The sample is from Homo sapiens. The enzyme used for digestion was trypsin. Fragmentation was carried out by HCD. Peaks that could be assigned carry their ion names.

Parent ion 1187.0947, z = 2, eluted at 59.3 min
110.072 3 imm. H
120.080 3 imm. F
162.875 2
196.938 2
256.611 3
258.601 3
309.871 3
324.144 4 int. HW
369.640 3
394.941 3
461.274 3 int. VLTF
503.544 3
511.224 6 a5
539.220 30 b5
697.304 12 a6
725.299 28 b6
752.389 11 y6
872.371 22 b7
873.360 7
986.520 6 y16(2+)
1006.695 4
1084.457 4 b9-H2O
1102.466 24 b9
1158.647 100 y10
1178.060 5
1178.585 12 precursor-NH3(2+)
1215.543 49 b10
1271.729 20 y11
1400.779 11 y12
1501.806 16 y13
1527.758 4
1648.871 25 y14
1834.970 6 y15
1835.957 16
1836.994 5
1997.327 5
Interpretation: SGQEHWFTELPPVLTFELSR
Posterior probability: 90%
Modifications: none | Precursor error: -2.2 ppm | Intensity explained: 85% | From protein: Ubiquitin carboxyl-terminal hydrolase 25 (USP25, Q9UHP3) | Location: 357-376 | Measured neutral mass: 2372.175 Da